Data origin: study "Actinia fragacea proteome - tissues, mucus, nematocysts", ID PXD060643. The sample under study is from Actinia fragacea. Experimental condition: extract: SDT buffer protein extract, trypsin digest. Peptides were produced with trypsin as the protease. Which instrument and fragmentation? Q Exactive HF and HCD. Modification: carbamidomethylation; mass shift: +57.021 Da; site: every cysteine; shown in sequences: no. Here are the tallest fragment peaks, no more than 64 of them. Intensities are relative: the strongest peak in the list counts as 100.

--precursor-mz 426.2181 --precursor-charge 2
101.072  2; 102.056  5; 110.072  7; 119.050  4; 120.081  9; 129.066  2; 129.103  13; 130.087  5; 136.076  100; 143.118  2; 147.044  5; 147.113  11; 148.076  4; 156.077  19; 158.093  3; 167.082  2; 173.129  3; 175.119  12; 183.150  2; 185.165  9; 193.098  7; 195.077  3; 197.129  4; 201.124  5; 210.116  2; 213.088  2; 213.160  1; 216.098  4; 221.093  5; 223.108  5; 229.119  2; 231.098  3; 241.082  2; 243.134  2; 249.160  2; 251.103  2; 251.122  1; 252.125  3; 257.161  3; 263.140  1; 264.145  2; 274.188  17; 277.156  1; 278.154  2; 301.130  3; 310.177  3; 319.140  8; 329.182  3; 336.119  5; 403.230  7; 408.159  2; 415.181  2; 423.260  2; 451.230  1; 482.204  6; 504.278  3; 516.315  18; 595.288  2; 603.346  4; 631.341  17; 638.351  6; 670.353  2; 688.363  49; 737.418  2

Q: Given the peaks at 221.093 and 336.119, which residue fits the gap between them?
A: The two peaks differ by 115.026; this matches aspartate (D), residue mass 115.027.

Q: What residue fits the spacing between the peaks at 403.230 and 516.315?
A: Here the gap is 113.085, a match for leucine or isoleucine (L/I) with its residue mass of 113.084.

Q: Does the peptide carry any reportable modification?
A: Negative.

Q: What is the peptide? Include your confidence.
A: YGDLEVR, almost certain, 99%

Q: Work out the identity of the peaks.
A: 175.119 is y1 | 274.188 is y2 | 403.230 is y3 | 516.315 is y4 | 631.341 is y5 | 688.363 is y6 | 221.093 is b2 | 336.119 is b3 | 158.093 is y1-NH3 | 257.161 is y2-NH3 | 670.353 is y6-H2O | 193.098 is a2 | 201.124 is int(DL-CO) | 229.119 is int(DL) | 243.134 is int(LE) | 415.181 is int(GDLE) | 102.056 is immonium E | 136.076 is immonium Y

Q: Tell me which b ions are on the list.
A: b2 and b3.

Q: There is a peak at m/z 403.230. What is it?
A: The signal at m/z 403.230 is annotated y3: the last 3 residues (EVR), charge 1+.

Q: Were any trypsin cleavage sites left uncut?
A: It has none.

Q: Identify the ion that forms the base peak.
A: m/z 136.076: immonium Y, the immonium ion of tyrosine.